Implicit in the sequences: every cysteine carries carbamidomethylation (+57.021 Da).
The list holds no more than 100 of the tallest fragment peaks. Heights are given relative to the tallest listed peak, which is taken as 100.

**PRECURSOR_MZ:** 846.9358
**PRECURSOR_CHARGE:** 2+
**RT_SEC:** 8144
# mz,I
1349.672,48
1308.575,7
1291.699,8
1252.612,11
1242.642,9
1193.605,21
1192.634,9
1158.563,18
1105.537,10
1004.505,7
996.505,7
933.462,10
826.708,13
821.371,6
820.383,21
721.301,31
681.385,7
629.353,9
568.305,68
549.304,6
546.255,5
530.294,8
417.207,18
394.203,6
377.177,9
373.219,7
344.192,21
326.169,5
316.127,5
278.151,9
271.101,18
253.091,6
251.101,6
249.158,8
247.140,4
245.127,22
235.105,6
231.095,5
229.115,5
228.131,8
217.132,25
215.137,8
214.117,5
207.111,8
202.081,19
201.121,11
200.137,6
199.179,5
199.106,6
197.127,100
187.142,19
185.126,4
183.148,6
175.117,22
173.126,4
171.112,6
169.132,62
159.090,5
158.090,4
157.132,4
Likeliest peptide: PVFPFTAIVGQEEMK
Conf.: 99%
Alternative assignments: none close
Mods: none | Calculated mass: 1691.8593 Da | Error: -1.3 ppm | Matched intensity: 42% | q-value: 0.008 | Order taken from the database: P1-V2, G10-E13, M14-K15
Interpreted peaks:
169.13,a2
197.13,b2
278.15,y2
344.19,b3
417.21,int(PFTA)
530.29,int(PFTAI)
721.30,y6
820.38,y7
933.46,y8
1004.51,y9
1105.54,y10
1252.61,y11
1349.67,y12

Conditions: Protein digestion was performed with trypsin. Measured on Q Exactive.